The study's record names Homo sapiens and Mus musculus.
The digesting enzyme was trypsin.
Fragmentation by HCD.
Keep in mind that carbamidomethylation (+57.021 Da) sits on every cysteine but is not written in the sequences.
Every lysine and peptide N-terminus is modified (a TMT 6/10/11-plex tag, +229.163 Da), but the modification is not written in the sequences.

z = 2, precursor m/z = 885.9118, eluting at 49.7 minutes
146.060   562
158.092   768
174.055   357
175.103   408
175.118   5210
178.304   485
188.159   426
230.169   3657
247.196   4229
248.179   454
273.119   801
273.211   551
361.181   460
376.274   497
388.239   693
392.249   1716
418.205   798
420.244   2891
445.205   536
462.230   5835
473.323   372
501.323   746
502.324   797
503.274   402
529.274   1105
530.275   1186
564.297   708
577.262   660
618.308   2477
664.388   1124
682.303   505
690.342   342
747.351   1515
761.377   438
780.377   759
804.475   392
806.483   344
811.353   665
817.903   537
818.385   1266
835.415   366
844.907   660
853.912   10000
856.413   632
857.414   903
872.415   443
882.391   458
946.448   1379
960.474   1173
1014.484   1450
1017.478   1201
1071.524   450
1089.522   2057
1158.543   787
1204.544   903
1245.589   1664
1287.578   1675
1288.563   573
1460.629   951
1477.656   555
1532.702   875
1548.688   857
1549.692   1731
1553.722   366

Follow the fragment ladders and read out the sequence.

The precursor at m/z 885.9118, charge 2+, has a neutral mass of 1769.809 Da.

y-ion ladder, read starting at the C-terminus, from H2O plus a proton (19.018):
y1 175.118: +156.100 = R
y? 361.181: +186.063 = a gap that could be W, or A + D, or E + G
y? 462.230: +101.049 = T
y? 577.262: +115.032 = D
y? 690.342: +113.080 = L/I
y? 761.377: +71.035 = A
y? 960.474: +199.097 = a gap that could be A + Q
y? 1089.522: +129.048 = E
y? 1204.544: +115.022 = D
End of the y ladder to MH+: 566.27 = a gap (residues unknown)

With a proton (1.007) as the starting point, the b ladder from the N-terminus reads:
b1 420.244: +419.237 = W(+3.99) with the terminal +229.16
b3 682.303: +262.059 = a gap that could be D + M(+15.99)
b4 811.353: +129.050 = E
b5 882.391: +71.038 = A

Across the two ladders, b 420.244 to the complement of y 1204.544: 147.04 = M(+15.99)
Across the two ladders, b 882.391 to the complement of y 761.377: 128.06 = Q

The steps fix W(+3.99)M(+15.99)DEAQALDT(186.063 Da)R, where a mass stands for residues that they leave open. Each L may be isoleucine.

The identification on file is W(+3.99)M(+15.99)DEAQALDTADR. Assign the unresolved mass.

AD accounts for the 186.063 gap (calc. 186.064).
Whole peptide: calculated 1769.809 Da, measured 1769.809.

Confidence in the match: fairly high, 90%
Peak annotations: 158.09 [y1-17], 175.12 [y1], 230.17 [cleaved tag], 273.12 [y2-17], 361.18 [y3], 392.25 [a1], 420.24 [b1], 445.21 [y4-17], 462.23 [y4], 577.26 [y5], 618.31 [b3-64], 682.30 [b3], 690.34 [y6], 747.35 [b4-64], 761.38 [y7], 811.35 [b4], 818.39 [b5-64], 853.91 [parent-64^2], 872.42 [y8-17], 882.39 [b5], 946.45 [b6-64], 960.47 [y9], 1017.48 [b7-64], 1071.52 [y10-18], 1089.52 [y10], 1204.54 [y11], 1245.59 [b9-64], 1287.58 [y12-64], 1532.70 [b12-64]